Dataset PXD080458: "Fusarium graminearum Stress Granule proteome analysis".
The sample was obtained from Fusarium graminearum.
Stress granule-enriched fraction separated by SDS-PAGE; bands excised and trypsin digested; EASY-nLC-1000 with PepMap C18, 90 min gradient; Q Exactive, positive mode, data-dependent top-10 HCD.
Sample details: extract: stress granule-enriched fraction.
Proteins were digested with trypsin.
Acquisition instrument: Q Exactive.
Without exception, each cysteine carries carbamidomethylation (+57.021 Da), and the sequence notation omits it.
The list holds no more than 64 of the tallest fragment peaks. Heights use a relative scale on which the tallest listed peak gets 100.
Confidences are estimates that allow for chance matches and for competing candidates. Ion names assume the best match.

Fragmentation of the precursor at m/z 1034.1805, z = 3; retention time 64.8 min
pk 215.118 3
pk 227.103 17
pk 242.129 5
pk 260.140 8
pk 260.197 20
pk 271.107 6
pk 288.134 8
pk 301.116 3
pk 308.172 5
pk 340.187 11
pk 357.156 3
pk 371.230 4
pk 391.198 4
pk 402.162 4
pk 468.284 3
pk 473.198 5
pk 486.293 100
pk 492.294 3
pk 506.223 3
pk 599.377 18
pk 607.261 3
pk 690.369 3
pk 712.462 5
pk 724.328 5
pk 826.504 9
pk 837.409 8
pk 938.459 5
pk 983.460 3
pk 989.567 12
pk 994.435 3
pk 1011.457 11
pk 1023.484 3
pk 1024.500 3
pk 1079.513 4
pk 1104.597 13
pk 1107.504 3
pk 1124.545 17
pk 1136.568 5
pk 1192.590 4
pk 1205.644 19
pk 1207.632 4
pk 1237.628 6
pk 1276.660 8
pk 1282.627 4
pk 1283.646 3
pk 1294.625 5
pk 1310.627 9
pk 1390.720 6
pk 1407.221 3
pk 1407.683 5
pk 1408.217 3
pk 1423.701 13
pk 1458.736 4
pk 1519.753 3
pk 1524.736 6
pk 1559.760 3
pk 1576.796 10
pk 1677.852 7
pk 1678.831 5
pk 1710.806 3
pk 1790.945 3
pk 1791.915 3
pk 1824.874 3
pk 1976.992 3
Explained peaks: 227.10 -> internal PE; 260.14 -> a2; 260.20 -> y2; 288.13 -> b2; 301.12 -> internal GEN; 308.17 -> internal LGH; 340.19 -> internal LPE; 357.16 -> b3-18; 371.23 -> y3-18; 391.20 -> internal YNL; 402.16 -> internal TGEN; 468.28 -> y4-18; 486.29 -> y4; 506.22 -> b9^2; 599.38 -> y5; 712.46 -> y6; 826.50 -> y7; 983.46 -> a9; 989.57 -> y8; 1011.46 -> b9; 1104.60 -> y9; 1124.55 -> b10; 1205.64 -> y10; 1276.66 -> y11; 1282.63 -> a11; 1310.63 -> b11; 1390.72 -> y12; 1407.22 -> y25^2; 1423.70 -> b12; 1519.75 -> y13; 1524.74 -> b13; 1559.76 -> y14-17; 1576.80 -> y14; 1677.85 -> y15; 1710.81 -> b15; 1790.95 -> y16; 1824.87 -> b16; 1976.99 -> y17
Best hit: WTSEEALGHIWLTGENATDYNLLPEIK, probability 99%
Modifications: none | Calculated mass: 3099.5189 Da | Error: +0.2 ppm | Explained intensity: 78% | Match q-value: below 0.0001 | From protein: calcium/calmodulin-dependent protein kinase (FUG_LOCUS477335, A0A4E9EI19) | Residues: 267-293 | Taxon: Gibberella zeae | Observed mass: 3099.520 Da | Residues the ladder does not order: W1-T2, S3-H9, P24-E25, I26-K27